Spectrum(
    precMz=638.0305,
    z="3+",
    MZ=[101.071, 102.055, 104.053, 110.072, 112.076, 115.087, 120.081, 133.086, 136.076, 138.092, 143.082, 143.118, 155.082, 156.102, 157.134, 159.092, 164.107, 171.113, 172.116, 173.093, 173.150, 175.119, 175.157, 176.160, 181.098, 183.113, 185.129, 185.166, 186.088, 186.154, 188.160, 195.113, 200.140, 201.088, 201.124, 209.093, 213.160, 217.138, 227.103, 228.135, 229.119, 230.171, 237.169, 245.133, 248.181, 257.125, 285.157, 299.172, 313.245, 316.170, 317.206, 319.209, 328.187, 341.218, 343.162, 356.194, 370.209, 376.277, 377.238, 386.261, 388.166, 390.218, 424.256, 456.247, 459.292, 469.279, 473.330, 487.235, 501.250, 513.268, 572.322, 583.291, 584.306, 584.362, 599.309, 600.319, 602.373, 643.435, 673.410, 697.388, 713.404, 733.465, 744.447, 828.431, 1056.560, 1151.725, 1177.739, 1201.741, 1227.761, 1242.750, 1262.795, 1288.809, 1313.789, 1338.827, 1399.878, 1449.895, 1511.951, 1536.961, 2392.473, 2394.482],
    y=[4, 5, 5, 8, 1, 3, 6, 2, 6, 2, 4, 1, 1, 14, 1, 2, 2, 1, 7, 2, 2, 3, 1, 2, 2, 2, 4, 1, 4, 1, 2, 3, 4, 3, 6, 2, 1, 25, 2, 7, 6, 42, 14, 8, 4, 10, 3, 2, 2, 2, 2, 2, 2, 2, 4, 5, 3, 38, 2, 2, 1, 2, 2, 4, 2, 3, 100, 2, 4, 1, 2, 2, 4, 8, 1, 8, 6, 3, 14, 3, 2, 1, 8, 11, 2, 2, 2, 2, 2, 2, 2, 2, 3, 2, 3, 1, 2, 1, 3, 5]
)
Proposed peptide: MIAGQVLDINLAAEPK(tmt), 0.99
PTMs: a TMT 6/10/11-plex tag on K16 | Molecular formula: C82[13C]4H147N20[15N]O25S | Calculated monoisotopic mass: 1911.0702 Da | Mass error: -0.3 ppm | Intensity explained: 73% | Cleavages seen: 11 of 15 | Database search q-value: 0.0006 | Protein: Heterogeneous nuclear ribonucleoproteins C1/C2 (HNRNPC, P07910) | Residues: 74-89 | Species: Homo sapiens | Observed mass: 1911.070 Da | Order not fixed by the main ion series: M1-I2, G4-Q5, I9-L11
Assignments: 101.07 is imm(Q), 102.06 is imm(E), 104.05 is imm(M), 115.09 is int AA-CO, 143.08 is int AA, 157.13 is int IA-CO, 173.09 is int AE-CO, 185.13 is int IA, 185.17 is int VL-CO, 186.09 is int GQ, 200.14 is int QV-CO, 201.09 is int AE, 201.12 is int LD-CO, 209.09 is int EP-H2O, 213.16 is int VL, 217.14 is a2, 227.10 is int EP, 228.14 is int QV, 229.12 is int LD, 230.17 is intact tag, 237.17 is y2++, 245.13 is b2, 257.13 is int AGQ, 285.16 is int GQV, 299.17 is int NLA, 316.17 is b3, 328.19 is int VLD, 341.22 is int QVL, 343.16 is int DIN, 356.19 is int AGQV, 370.21 is int IAGQ, 376.28 is y1, 456.25 is int QVLD, 473.33 is y2, 501.25 is b5, 572.32 is a6, 583.29 is b6-NH3, 584.36 is y3-H2O, 600.32 is b6, 602.37 is y3, 673.41 is y4, 713.40 is b7, 744.45 is y5, 828.43 is b8

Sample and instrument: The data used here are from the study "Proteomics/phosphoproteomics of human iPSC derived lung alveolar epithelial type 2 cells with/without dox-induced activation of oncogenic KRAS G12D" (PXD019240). The sample comes from Homo sapiens. Sample details: strain: iPSC line with NKX2-1 GFP and SFTPC tdTomato reporters; material: iPSC-derived alveolar epithelial type 2 cells; genotype: doxycycline-inducible KRAS G12D in AAVS1; extract: whole proteome; tmt mix: doxycycline vs vehicle. Enzyme used for proteolysis: trypsin. MS used: Q Exactive HF-X. Fragment m/z values are singly charged equivalents where a charge could be assigned, and as recorded otherwise.